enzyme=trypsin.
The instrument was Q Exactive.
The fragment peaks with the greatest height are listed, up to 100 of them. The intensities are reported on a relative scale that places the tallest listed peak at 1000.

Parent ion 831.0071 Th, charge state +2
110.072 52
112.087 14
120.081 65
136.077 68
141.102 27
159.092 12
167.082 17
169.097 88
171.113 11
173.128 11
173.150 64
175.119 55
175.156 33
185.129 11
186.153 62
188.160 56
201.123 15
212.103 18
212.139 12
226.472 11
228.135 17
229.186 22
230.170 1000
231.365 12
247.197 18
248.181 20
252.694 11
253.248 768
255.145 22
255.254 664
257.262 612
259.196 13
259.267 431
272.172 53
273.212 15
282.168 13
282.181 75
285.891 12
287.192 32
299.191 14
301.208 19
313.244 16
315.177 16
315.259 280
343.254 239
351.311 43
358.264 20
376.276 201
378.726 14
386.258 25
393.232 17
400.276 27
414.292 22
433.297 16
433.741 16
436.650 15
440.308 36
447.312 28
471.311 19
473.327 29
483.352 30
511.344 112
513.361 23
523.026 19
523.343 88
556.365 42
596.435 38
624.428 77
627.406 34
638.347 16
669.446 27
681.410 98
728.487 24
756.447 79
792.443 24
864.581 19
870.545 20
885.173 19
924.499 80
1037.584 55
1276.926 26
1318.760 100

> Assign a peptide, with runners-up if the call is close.
[TMT6plex]-LPALLNEGTFK[TMT6plex], high, 99%

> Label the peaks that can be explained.
ion	m/z
whole tag	230.170
a1	315.259
b1	343.254
y1	376.276
b3	511.344
y10	1318.760
y4	681.410
y2	523.343
y6	924.499
b4	624.428
internal-PAL	282.181
imm. F	120.081
y7	1037.584
a4	596.435
b2	440.308
a3	483.352
y5-18	792.443
y1-18	358.264
internal-PALLNE	638.347

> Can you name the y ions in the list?
y1, y2, y4, y6, y7 and y10.